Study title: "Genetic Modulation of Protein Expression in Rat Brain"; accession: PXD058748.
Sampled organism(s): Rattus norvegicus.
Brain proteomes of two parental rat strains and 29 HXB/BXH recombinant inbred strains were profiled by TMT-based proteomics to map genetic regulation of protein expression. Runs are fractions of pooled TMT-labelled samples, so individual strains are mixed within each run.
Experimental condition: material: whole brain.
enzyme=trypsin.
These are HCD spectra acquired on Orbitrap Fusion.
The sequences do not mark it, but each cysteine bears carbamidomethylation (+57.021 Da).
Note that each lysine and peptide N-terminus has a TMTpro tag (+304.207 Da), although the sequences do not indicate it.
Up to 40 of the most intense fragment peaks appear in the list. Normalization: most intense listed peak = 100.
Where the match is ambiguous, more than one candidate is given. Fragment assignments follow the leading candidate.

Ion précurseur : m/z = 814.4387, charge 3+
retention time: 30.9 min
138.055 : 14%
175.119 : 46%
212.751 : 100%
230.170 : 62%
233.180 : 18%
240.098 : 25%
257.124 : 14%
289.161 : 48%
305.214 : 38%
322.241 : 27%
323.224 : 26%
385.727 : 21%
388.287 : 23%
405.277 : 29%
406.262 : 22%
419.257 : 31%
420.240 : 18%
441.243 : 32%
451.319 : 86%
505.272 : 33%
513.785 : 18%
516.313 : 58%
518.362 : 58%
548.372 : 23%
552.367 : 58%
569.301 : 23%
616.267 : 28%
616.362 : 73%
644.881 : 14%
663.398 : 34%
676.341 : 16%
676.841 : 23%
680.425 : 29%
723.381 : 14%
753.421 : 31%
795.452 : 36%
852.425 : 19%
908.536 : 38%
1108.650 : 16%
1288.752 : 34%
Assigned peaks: 516.31 is y4 | 175.12 is y1 | 305.21 is cleaved tag | 1288.75 is y8 | 406.26 is b1 | 852.43 is b5 | 644.88 is y8²⁺ | 723.38 is b4
Best match: TSTEEATEPQKDEVLR (highly likely)
Elemental formula: C91[13C]14H175N23[15N]4O38
Precursor error: +0.0 ppm
Share of listed intensity explained: 18%
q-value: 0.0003
Observed mass: 2440.294 Da
Residues the ladder does not order: S2-E4, A6-E8, P9-D12, E13-L15